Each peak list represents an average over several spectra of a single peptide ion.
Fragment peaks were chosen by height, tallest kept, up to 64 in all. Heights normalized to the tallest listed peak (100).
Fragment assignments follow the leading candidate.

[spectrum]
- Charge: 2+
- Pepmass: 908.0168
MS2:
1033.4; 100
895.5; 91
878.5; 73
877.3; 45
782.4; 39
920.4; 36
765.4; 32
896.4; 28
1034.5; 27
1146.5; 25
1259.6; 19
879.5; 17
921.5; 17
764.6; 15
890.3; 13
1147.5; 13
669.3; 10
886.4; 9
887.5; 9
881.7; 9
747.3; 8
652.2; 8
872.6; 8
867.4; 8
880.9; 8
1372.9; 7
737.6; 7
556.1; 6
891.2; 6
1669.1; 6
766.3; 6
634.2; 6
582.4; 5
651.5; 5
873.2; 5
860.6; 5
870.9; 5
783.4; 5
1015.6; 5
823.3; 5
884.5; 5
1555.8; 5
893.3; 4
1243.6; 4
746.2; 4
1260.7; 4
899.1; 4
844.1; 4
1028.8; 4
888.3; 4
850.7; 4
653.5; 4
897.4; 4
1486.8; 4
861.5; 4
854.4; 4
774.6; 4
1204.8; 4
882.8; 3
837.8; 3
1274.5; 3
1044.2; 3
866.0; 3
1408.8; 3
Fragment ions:
y9 1033.4
b9 895.5
b9-NH3 878.5
b8 782.4
y8 920.4
b8-NH3 765.4
b9 isotope 896.4
y9 isotope 1034.5
y10 1146.5
y11 1259.6
b9-NH3 isotope 879.5
y8 isotope 921.5
y10 isotope 1147.5
b7 669.3
b7-NH3 652.2
a9 867.4
b6 556.1
b8-NH3 isotope 766.3
b8 isotope 783.4
y9-H2O 1015.6
y7 823.3
b15 1555.8
y11 isotope 1260.7
p-H2O++ 899.1
b14 1408.8
Proposed sequence: SGNALLLLLPSEEAFLK
Reliability: 99%
Modified residues: none; Elemental formula: C84H139N19O25; Calculated monoisotopic mass: 1814.0190 Da; Cleavages seen: 7 of 16; Source protein: ATP-dependent RNA helicase dbp4 (dbp4, Q9UTP9); Location: 382-398

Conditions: This sample is of Schizosaccharomyces pombe origin. Fragmentation type: CID. Expect fragment mass errors of up to 0.5 m/z.